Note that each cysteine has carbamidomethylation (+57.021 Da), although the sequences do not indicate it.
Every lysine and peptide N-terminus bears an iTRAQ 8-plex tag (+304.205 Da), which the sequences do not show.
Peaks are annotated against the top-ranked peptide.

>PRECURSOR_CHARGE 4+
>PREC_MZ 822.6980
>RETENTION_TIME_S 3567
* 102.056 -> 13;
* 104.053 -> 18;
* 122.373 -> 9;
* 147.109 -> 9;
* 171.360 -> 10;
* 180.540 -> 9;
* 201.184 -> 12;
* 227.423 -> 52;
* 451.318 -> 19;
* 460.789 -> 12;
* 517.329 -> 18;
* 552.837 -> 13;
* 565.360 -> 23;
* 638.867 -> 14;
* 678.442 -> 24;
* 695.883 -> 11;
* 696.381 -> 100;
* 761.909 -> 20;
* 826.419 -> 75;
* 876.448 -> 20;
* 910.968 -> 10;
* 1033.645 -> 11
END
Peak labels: {"y(1) +K": 451.318, "y(2) +N": 565.360, "y(3) +L": 678.442, "b(5)(2+)": 460.789, "b(6) +L": 1033.645, "b(6)(2+)": 517.329, "b(7)(2+) +A": 552.837, "b(9)(2+) +GD": 638.867, "b(10)(2+) +D": 696.381, "b(11)(2+) +M": 761.909, "b(12)(2+) +E": 826.419, "b(14)-NH3(2+)": 910.968, "imm. E": 102.056, "imm. M": 104.053}
Best hit: RLFAQLAGDDMEVSATELMNILNK
Chance of being right: 0.90
Alternatives: nothing close
Elemental formula: C129[13C]14H239N37[15N]2O44S2; Precursor mass error: +3.5 ppm; Share of listed intensity explained: 74%; Cleavages seen: 10 of 23; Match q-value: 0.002; Observed mass: 3286.763 Da; Stretches of unproven order: R1-Q5, G8-D9, V13-I21

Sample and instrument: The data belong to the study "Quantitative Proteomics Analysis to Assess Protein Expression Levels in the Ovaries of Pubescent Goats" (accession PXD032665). Material from Capra hircus was analysed. The sample: strain: Anhui white goat; material: ovary; itraq mix: prepubertal and pubertal ovaries. Cleavage enzyme: trypsin. The measurements were made on Q Exactive HF.